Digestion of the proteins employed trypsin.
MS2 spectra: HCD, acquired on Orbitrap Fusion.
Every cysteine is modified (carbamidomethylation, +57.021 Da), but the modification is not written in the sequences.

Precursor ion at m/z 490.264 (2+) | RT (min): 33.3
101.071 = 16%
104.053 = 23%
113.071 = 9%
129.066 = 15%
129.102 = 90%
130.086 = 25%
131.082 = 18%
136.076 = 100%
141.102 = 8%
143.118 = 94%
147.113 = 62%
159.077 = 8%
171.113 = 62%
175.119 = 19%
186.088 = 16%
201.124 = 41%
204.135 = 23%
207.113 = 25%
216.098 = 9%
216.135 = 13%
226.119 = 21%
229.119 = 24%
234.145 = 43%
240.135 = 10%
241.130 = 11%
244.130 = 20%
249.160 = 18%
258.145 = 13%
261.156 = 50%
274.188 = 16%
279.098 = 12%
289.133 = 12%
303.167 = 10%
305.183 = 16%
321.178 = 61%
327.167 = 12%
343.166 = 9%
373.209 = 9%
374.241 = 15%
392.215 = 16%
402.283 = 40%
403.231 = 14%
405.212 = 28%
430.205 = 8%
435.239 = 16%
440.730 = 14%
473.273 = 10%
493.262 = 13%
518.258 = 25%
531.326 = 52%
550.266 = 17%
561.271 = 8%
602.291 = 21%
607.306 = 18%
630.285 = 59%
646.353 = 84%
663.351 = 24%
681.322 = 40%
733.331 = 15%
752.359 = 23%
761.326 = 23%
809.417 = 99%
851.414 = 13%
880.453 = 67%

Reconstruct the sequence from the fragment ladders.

The precursor, m/z 490.264 with charge state 2+, has neutral mass 978.513 Da.

The y-ion series, read from the C-terminus, with a start of 19.018 (water plus a proton):
y1 147.113: +128.095 = K
y3 402.283: +255.170 = a gap that fits R + V (order open)
y4 531.326: +129.043 = E
y5 646.353: +115.027 = D
y6 809.417: +163.064 = Y
y7 880.453: +71.036 = A
The last y ion falls 99.07 short of MH+, which corresponds to V

From these steps alone: VAYDE[255.170 Da]K.

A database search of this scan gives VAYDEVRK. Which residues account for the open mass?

- VR: calculated 255.170, observed 255.170
The peptide's calculated mass is 978.513 Da.

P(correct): 99%
Ions assigned:
m/z 129.102: y1-H2O
m/z 130.086: y1-NH3
m/z 136.076: imm(Y)
m/z 143.118: a2
m/z 147.113: y1
m/z 171.113: b2
m/z 201.124: EV-CO internal
m/z 229.119: EV internal
m/z 279.098: YD internal
m/z 402.283: y3
m/z 405.212: y6++
m/z 440.730: y7++
m/z 531.326: y4
m/z 646.353: y5
m/z 809.417: y6
m/z 880.453: y7
Likely also present: SADRAEMVNTSTGK (3+, m/z 489.57): b2 159.077, y2 204.135, y3 305.183, y4 392.215, b4 430.205, y5 493.262, y6 607.306, b6 630.285, b7 761.326